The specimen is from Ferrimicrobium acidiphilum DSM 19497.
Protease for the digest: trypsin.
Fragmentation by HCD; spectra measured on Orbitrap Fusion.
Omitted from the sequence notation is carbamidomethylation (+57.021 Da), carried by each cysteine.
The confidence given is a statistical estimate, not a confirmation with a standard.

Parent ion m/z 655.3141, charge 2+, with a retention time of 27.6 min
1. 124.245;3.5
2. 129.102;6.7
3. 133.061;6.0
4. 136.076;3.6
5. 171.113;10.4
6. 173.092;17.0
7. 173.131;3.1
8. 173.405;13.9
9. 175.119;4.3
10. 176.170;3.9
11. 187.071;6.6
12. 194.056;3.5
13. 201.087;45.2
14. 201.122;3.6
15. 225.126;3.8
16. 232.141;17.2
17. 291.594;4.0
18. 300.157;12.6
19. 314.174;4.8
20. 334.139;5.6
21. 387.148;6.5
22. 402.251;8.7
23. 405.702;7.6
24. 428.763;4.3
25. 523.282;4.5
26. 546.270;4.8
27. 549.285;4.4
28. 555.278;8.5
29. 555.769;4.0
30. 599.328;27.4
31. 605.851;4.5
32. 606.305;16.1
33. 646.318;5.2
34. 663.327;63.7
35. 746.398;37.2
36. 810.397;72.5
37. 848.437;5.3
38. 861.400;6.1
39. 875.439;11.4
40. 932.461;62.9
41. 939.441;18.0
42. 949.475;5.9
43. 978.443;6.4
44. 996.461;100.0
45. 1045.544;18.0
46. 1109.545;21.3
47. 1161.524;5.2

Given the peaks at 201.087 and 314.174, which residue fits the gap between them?
The gap equals 113.087 and corresponds to leucine or isoleucine (L/I), which has a residue mass of 113.084.

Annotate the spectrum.
y10 (996.461); y8 (810.397); y7 (663.327); y10-CH4SO (932.461); b2 (201.087); y8-CH4SO (746.398); y7-CH4SO (599.328); y11 (1109.545); y9 (939.441); y11-CH4SO (1045.544); y2 (232.141); a2 (173.092); y6 (606.305); internal EIG (300.157); y9-CH4SO (875.439); internal IG (171.113); y4 (402.251); y11++ (555.278); y8++ (405.702); internal GE (187.071); y10-H2O (978.443); internal GEF (334.139); precursor-H2O++ (646.318); y11-H2O++ (546.270); b3 (314.174); y5 (549.285); y1 (175.119)

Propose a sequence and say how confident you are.
AEIGEFGGM[+15.9949]AVGR
Probability: 0.99

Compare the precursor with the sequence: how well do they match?
By calculation the m/z is 655.3139, which means an error of +0.3 ppm.

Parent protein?
enoyl-CoA hydratase (echA82, A0A0D8FW71), residues 63 to 75.

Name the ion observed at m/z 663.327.
mz=663.327; ion=y7; description=the last 7 residues (GGMAVGR), charge 1+

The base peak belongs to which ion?
Peak at m/z 996.461, assigned y10: the last 10 residues (GEFGGMAVGR), charge 1+.